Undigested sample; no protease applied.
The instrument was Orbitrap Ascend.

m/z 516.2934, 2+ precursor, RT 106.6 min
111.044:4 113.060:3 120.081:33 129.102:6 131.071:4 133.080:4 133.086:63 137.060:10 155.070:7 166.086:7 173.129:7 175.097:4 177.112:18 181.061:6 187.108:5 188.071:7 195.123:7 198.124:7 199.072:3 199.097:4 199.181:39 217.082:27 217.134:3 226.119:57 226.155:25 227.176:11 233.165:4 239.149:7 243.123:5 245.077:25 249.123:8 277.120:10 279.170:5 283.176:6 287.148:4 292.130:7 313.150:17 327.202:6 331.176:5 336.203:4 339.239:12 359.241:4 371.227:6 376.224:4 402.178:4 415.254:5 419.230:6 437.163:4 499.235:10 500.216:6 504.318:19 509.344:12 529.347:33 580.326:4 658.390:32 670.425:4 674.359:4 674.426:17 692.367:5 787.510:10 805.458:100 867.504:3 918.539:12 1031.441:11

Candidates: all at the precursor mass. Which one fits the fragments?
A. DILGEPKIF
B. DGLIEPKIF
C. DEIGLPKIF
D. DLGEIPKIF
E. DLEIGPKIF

Which one? C, DEIGLPKIF. b and y ions that find a matching peak: 3 for A, 3 for B, 6 for C, 3 for D and 4 for E.

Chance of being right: 0.99
Interpreted peaks:
  120.08 imm. F
  217.08 a2
  245.08 b2
  504.32 y4
  674.43 y6
  787.51 y7
  166.09 y1
  279.17 y2